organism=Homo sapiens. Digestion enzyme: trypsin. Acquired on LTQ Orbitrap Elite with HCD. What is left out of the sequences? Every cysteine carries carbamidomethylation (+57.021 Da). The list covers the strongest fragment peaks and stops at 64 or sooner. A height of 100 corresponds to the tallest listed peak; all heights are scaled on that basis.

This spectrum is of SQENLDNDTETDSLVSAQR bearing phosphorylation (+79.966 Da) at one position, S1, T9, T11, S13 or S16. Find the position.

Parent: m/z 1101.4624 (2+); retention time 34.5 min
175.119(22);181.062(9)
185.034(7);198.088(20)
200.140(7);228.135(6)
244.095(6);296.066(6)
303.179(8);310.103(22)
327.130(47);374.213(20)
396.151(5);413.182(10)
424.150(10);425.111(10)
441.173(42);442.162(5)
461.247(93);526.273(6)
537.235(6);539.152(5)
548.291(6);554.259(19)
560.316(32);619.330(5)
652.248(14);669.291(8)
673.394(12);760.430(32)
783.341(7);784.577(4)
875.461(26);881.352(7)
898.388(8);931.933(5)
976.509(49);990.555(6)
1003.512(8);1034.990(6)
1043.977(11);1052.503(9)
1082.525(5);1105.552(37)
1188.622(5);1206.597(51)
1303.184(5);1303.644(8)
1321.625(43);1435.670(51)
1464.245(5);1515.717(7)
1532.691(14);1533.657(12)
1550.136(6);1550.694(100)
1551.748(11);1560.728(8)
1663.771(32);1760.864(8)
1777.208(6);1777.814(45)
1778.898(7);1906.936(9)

The modified residue is S1: S(ph)QENLDNDTETDSLVSAQR. Localization to S1 is in line with y11 at 1206.597, y13 at 1435.670 and y14 at 1550.694; localization to T9 is not. S1 accounts for y11 at 1206.597, y13 at 1435.670 and y14 at 1550.694, which T11 cannot do. Judged by y11 at 1206.597, y13 at 1435.670 and y14 at 1550.694, the fit is to S1 and not to S13.

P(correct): 99%
What each peak is:
* 175.119 = y1
* 198.088 = b2-H3PO4
* 200.140 = internal NL-CO
* 228.135 = internal NL
* 244.095 = internal EN
* 296.066 = b2
* 303.179 = y2
* 327.130 = b3-H3PO4
* 374.213 = y3
* 425.111 = b3
* 441.173 = b4-H3PO4
* 461.247 = y4
* 539.152 = b4
* 554.259 = b5-H3PO4
* 560.316 = y5
* 669.291 = b6-H3PO4
* 673.394 = y6
* 760.430 = y7
* 875.461 = y8
* 976.509 = y9
* 1105.552 = y10
* 1206.597 = y11
* 1321.625 = y12
* 1435.670 = y13
* 1532.691 = y14-H2O
* 1533.657 = y14-NH3
* 1550.694 = y14
* 1663.771 = y15
* 1777.814 = y16